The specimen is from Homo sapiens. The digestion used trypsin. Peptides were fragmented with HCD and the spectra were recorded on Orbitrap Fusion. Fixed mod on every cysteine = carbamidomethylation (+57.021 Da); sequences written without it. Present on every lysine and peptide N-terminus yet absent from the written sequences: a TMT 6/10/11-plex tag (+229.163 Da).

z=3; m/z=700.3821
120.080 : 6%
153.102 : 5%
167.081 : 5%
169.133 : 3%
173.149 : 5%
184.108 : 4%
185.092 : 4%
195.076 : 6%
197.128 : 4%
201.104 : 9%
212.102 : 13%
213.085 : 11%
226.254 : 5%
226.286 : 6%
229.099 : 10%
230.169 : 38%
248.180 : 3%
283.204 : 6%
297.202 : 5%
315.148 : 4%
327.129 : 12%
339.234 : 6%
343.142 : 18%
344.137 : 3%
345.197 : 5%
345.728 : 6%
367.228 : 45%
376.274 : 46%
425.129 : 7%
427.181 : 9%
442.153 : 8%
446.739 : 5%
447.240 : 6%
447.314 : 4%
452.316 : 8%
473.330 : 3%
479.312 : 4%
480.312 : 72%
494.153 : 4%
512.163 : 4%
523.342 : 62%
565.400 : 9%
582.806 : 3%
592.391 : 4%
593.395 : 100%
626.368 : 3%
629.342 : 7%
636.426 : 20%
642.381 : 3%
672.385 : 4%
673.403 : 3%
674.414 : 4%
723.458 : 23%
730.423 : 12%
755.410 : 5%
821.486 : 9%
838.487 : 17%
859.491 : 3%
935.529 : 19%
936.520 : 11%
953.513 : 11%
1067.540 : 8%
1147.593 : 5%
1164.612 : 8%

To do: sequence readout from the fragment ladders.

The neutral mass is 2098.124 Da for the 3+ precursor at m/z 700.3821.

y fragments, read from the C-terminus, starting with one water and one proton (19.018):
y1 376.274: +357.256 = K(+229.16)
y2 523.342: +147.068 = F
y3 636.426: +113.084 = L/I
y4 723.458: +87.032 = S
y5 838.487: +115.029 = D
y6 953.513: +115.026 = D
y8 1164.612: +211.099 = a gap that fits N + P (order open)
Between the last y ion and the whole peptide (MH+): 934.52 = unidentified residues

The b ions, taken from the N-terminus, build up from a proton (1.007):
b1 367.228: +366.221 = H with the terminal +229.16
b2 480.312: +113.084 = L/I
b3 593.395: +113.083 = L/I
b5 821.486: +228.091 = a gap that fits M + P, or N + N (order open)
b6 935.529: +114.043 = N

Reading, N- to C-terminus: HLL<gap 228.091>N<gap 211.099>DDSLFK (unresolved stretches are given as masses). Any L could be I.

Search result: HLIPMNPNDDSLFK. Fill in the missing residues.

PM weighs 228.093, for the gap of 228.091.
PN weighs 211.096, for the gap of 211.099.
Peptide mass: 2098.129 Da (calculated).

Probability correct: 99%
Fragment ions: {"b3": 593.395, "b2": 480.312, "y2": 523.342, "y1": 376.274, "b1": 367.228, "tag ion": 230.169, "y4": 723.458, "y3": 636.426, "b6": 935.529, "int(PMN)": 343.142, "y5": 838.487, "int(NP)": 212.102, "int(PND)": 327.129, "y6": 953.513, "int(PM)": 229.099, "b5": 821.486, "a3": 565.400, "int(PM-CO)": 201.104, "a2": 452.316, "int(PNDD)": 442.153, "y8": 1164.612, "a1": 339.234, "F immonium": 120.080, "b4²⁺": 345.728, "b3²⁺": 297.202, "int(NP-CO)": 184.108, "y8²⁺": 582.806}